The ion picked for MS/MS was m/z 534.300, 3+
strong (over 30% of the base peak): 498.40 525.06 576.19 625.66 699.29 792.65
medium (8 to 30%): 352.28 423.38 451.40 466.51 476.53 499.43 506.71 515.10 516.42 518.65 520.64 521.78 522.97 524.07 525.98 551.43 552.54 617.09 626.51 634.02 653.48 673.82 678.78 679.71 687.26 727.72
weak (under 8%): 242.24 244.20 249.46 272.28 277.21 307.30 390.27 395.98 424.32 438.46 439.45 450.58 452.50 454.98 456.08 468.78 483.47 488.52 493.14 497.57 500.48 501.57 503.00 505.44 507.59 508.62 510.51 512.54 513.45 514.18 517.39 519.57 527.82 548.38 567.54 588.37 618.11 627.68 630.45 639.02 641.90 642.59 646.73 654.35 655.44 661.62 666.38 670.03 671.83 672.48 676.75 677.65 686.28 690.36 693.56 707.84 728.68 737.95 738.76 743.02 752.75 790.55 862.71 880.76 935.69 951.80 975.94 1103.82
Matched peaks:
y(2)	272.28
y(4)	498.40
y(8)	935.69
y(10)^2	576.19
y(11)^2	625.66
y(12)^2	699.29
y(12)^3	466.51
y(13)^2	727.72
b(3)	352.28
b(4)	451.40
b(6)	666.38
b(8)	862.71
b(10)	1103.82
b(10)^2	552.54
b(4) M+1	452.50
y(4) M+1	499.43
Top candidate: FGFVSKPVIQPEPR (confident)
PTMs: none
Formula: C76H117N19O19

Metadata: The sample was obtained from Selaginella moellendorffii. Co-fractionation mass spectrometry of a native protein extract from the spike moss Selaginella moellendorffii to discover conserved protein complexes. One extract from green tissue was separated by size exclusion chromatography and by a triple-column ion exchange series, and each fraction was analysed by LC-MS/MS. Sample details: run type: fraction series; material: green tissue; extract: native protein extract, size exclusion chromatography; fraction: SEC fraction 12. The enzyme used for digestion was trypsin. Tandem mass spectra were obtained on Orbitrap Fusion Lumos. MS2 resolution: low (0.5 m/z tolerance).